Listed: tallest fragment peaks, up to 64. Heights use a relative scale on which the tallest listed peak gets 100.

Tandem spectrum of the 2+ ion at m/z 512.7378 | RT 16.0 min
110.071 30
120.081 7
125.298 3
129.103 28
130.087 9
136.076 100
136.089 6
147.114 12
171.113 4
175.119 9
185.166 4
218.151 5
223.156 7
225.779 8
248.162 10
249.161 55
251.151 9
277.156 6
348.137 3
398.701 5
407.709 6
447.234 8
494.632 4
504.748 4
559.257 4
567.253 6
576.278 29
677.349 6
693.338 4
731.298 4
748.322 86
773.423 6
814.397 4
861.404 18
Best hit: YIGDEGQSR - low; else YLGDEGQSR - low
Precursor neutral mass: 1023.461 Da
Peak identities, assuming the first:
175.119  y1
447.234  y4
576.278  y5
748.322  y7
861.404  y8
277.156  b2
559.257  y5-NH3
731.298  y7-NH3
249.161  a2
171.113  int(IG)
136.076  Imm-Y

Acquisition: Proteolysis: trypsin. The technique used to fragment the peptides was HCD.